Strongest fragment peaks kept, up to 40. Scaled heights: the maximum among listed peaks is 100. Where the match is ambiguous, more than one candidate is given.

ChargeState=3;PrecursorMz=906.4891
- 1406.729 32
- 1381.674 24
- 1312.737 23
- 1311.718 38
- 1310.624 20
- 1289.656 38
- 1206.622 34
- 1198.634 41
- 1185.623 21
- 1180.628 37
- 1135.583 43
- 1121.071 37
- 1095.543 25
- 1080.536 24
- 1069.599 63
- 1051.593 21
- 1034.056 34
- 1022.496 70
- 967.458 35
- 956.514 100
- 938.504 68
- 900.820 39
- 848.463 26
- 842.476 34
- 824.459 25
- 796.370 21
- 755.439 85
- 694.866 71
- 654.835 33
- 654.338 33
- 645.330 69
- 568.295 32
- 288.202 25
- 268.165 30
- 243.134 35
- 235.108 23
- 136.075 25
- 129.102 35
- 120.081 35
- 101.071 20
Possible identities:
  (+43.01)-KLDSMGFTVLATVLELNSPGAIELR (0.90)
Mods: carbamylation on the N-terminus; Monoisotopic mass: 2716.4470 Da; Mass error: -0.5 ppm; Protein: 11-beta-hydroxysteroid dehydrogenase type 2 (HSD11B2, P80365); Organism: Homo sapiens; Neutral mass: 2716.445 Da; Residues whose order the peaks leave open: K1-V9, P19-E23, L24-R25
Peak annotations:
- 1406.729 32 "b13"
- 1381.674 24 "?"
- 1312.737 23 "?"
- 1311.718 38 "y12"
- 1310.624 20 "?"
- 1289.656 38 "b12-H2O"
- 1206.622 34 "b11"
- 1198.634 41 "y11"
- 1185.623 21 "?"
- 1180.628 37 "y11-H2O"
- 1135.583 43 "b10"
- 1121.071 37 "?"
- 1095.543 25 "?"
- 1080.536 24 "?"
- 1069.599 63 "y10"
- 1051.593 21 "y10-H2O"
- 1034.056 34 "?"
- 1022.496 70 "b9"
- 967.458 35 "?"
- 956.514 100 "y9"
- 938.504 68 "b17^2"
- 900.820 39 "precursor-NH3^3"
- 848.463 26 "?"
- 842.476 34 "y8"
- 824.459 25 "y8-H2O"
- 796.370 21 "?"
- 755.439 85 "y7"
- 694.866 71 "b13-H2O^2"
- 654.835 33 "b12^2 isotope"
- 654.338 33 "b12^2"
- 645.330 69 "b12-H2O^2"
- 568.295 32 "b10^2"
- 288.202 25 "y2"
- 268.165 30 "b2-NH3"
- 243.134 35 "LE internal"
- 235.108 23 "?"
- 136.075 25 "?"
- 129.102 35 "?"
- 120.081 35 "imm(F)"
- 101.071 20 "?"

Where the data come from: Biological source: Homo sapiens. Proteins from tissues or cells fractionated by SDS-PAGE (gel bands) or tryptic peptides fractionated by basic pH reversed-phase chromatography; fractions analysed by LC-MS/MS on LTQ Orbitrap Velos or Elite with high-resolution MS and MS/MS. Sample details: clinical group: histologically normal; time: fetal; material: placenta; extract: SDS-PAGE gel protein fractionation; method: gel fractionation, LTQ Orbitrap Velos; fraction: 14. Cleaved with trypsin. Fragment ions were generated by HCD.